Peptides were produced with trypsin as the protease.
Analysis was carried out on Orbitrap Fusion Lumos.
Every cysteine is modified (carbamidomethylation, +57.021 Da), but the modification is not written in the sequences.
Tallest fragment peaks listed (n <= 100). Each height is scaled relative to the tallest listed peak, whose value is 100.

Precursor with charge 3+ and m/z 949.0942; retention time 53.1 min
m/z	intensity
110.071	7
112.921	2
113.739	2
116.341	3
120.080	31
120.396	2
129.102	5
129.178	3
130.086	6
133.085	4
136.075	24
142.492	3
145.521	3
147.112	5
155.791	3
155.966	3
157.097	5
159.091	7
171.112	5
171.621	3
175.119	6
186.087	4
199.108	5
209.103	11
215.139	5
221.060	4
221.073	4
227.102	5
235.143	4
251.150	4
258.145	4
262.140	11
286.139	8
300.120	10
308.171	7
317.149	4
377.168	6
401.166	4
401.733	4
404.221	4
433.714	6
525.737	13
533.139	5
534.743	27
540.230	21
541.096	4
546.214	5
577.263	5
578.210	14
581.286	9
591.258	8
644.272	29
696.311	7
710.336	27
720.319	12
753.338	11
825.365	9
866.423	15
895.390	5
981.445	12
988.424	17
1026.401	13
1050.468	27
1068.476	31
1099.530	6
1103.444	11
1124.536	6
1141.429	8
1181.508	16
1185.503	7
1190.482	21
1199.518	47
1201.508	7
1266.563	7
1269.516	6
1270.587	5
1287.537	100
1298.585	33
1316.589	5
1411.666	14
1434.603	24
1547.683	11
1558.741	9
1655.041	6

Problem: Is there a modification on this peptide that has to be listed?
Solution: No, none to report.

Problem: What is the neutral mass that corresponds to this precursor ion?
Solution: Applying (m/z − 1.00728) × 3 yields 2844.261 Da.

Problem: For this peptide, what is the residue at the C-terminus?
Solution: K, that is, lysine.

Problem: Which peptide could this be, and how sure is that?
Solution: LHGCIDGIDSMVLFPSDYDGLYDDK
Posterior probability: 99%
Also possible: none

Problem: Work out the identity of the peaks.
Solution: y1 at 147.112 | y2 at 262.140 | y3 at 377.168 | y4 at 540.230 | y6 at 710.336 | y7 at 825.365 | y8 at 988.424 | y9 at 1103.444 | y10 at 1190.482 | y11 at 1287.537 | y11++ at 644.272 | y12 at 1434.603 | y13 at 1547.683 | b2 at 251.150 | b3 at 308.171 | b5 at 581.286 | b6 at 696.311 | b7 at 753.338 | b8 at 866.423 | b8++ at 433.714 | b9 at 981.445 | b10 at 1068.476 | b10++ at 534.743 | b11 at 1199.518 | b12 at 1298.585 | b13 at 1411.666 | b14 at 1558.741 | y1-H2O at 129.102 | y1-NH3 at 130.086 | y11-H2O at 1269.516 | b10-H2O at 1050.468 | b10-H2O++ at 525.737 | b11-H2O at 1181.508 | b11-H2O++ at 591.258 | a12 at 1270.587 | int. GI at 171.112 | int. IDG at 286.139 | int. PSD at 300.120 | int. DGID at 401.166 | int. PSDYD at 578.210 | imm(H) at 110.071 | imm(F) at 120.080 | imm(Y) at 136.075

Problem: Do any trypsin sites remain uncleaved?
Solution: It has none.

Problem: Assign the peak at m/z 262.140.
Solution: mz=262.140; ion=y2; description=the last 2 residues (DK), charge 1+

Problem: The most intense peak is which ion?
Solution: Assignment for m/z 1287.537: y11, i.e. the last 11 residues (PSDYDGLYDDK), charge 1+.